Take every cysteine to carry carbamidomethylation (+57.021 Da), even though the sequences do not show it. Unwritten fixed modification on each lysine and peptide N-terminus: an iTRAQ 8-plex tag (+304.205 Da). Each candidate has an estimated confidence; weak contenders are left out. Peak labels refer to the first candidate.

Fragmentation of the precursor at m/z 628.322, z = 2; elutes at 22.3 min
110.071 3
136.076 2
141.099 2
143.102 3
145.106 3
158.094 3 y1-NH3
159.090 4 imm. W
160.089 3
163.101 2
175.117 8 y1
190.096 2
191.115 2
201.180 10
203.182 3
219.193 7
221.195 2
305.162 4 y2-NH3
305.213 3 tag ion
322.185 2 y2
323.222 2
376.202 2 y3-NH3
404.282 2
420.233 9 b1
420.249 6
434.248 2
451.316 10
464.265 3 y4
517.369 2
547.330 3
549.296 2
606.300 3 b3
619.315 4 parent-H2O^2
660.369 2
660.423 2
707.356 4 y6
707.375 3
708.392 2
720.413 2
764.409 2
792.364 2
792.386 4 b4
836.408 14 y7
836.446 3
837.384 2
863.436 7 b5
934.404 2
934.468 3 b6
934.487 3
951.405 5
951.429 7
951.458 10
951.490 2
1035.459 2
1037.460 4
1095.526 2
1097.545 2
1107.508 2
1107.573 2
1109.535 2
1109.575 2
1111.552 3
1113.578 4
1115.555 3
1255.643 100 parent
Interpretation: DEGWAAFR (confidence 99%)
PTMs: only the fixed ones; Explained intensity: 54%; Bonds covered: 7 of 7; Residues the ladder does not order: none

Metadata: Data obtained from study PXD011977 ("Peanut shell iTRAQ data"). The specimen is from Arachis hypogaea. The digesting enzyme was trypsin. Analysis was carried out on TripleTOF 5600.